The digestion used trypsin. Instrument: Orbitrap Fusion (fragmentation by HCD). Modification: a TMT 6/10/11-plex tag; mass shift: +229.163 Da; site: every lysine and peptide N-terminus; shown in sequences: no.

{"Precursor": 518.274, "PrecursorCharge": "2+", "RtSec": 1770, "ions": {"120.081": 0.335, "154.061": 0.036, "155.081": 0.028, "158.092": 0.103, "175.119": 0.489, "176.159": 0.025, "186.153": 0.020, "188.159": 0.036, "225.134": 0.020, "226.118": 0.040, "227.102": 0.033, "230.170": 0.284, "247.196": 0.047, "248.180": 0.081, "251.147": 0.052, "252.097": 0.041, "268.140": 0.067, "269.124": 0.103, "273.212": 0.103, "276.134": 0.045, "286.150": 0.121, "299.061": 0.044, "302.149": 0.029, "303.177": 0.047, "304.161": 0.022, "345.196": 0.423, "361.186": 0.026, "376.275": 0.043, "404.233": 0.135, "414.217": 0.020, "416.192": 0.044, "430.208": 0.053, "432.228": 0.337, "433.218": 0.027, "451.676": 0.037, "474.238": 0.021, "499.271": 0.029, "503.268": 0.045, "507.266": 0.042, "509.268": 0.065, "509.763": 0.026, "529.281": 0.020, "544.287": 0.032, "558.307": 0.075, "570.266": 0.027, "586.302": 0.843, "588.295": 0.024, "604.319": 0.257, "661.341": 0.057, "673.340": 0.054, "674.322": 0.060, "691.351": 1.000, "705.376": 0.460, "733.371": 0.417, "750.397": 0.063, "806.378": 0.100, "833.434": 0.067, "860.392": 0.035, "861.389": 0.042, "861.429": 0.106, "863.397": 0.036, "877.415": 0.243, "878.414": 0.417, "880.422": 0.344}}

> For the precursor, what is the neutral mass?
The calculation (m/z − 1.00728) × 2 returns 1034.533 Da.

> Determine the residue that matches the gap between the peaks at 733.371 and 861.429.
Delta = 128.058; match: glutamine (Q) (residue mass 128.059).

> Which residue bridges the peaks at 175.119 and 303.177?
The gap equals 128.058 and corresponds to glutamine (Q), which has a residue mass of 128.059.

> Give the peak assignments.
175.12 (y1 +R), 303.18 (y2 +Q), 507.27 (y4 +GF), 604.32 (y5 +P), 691.35 (y6 +S), 345.20 (b1 +D), 432.23 (b2 +S), 529.28 (b3 +P), 586.30 (b4 +G), 733.37 (b5 +F), 861.43 (b6 +Q), 158.09 (y1-NH3), 286.15 (y2-NH3), 433.22 (y3-NH3), 673.34 (y6-H2O), 674.32 (y6-NH3), 414.22 (b2-H2O), 404.23 (a2), 558.31 (a4), 705.38 (a5), 833.43 (a6), 509.27 (parent-H2O++), 509.76 (parent-NH3++), 155.08 (PG internal), 276.13 (FQ internal), 302.15 (PGF internal), 430.21 (PGFQ internal), 120.08 (Imm-F), 230.17 (cleaved tag)

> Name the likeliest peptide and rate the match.
DSPGFQR
Reliability: 99%

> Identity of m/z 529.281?
That's b3 at m/z 529.281, in other words the first 3 residues (DSP), charge 1+.

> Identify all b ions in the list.
b1, b2, b3, b4, b5 and b6.